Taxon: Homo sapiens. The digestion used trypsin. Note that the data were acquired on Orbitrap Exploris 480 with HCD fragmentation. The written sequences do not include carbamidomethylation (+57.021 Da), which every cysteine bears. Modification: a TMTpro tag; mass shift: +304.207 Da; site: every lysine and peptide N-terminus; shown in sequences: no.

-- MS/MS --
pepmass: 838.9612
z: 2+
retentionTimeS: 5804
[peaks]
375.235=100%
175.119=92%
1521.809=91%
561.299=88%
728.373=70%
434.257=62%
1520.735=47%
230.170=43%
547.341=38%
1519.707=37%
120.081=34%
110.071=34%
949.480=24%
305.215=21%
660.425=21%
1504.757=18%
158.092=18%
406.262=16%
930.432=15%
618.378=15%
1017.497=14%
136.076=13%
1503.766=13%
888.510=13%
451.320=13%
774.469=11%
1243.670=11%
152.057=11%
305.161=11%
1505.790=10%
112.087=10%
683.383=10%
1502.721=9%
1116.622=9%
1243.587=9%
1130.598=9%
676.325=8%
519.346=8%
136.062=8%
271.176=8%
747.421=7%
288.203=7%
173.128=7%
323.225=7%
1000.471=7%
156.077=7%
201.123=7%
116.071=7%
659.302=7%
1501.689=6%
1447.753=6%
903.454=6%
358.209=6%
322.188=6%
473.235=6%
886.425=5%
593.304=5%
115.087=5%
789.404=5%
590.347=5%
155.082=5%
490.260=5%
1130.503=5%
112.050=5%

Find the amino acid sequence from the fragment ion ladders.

Since the precursor at m/z 838.9612 has charge 2+, its neutral mass is 1675.908 Da.

y series, C-terminal end first, starting from the mass of water plus a proton (19.018):
y1 175.119: +156.101 = R
y2 288.203: +113.084 = L/I
y3 375.235: +87.032 = S
y4 490.260: +115.025 = D
y5 561.299: +71.039 = A
y6 676.325: +115.026 = D
y7 789.404: +113.079 = L/I
y8 903.454: +114.050 = N
y9 1017.497: +114.043 = N
y11 1243.670: +226.173 = a mass that would fit L/I + L/I
From the last y ion up to MH+: 433.25 = E with the terminal +304.21

b series, read from the N-terminus, beginning at a proton (1.007):
b1 434.257: +433.250 = E with the terminal +304.21
b2 547.341: +113.084 = L/I
b3 660.425: +113.084 = L/I
b4 774.469: +114.044 = N
b5 888.510: +114.041 = N
b7 1116.622: +228.112 = possibly D + L/I, or E + V, or M + P (order not shown)

For the matched peptide, ELINNLDADSLR, the calculated mass is 1675.907 Da. These steps cannot tell L from I.

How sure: secure
Assignments:
immonium R-NH3	112.087
y1-NH3	158.092
internal-SL-CO	173.128
y1	175.119
internal-SL	201.123
y2-NH3	271.176
y2	288.203
whole tag	305.215
y3-NH3	358.209
y3	375.235
a1	406.262
b1	434.257
y4-NH3	473.235
y4	490.260
a2	519.346
b2	547.341
y5	561.299
y6-NH3	659.302
b3	660.425
y6	676.325
b4	774.469
y7	789.404
y8-NH3	886.425
b5	888.510
y8	903.454
y9-NH3	1000.471
y9	1017.497
b7	1116.622
y11	1243.670
Probably mixed in: ELAESDFASTFR (2+, m/z 838.93): y2 322.188, b3 618.378, y6 728.373, b4 747.421, y8 930.432, b6 949.480, y10 1130.503, y11 1243.587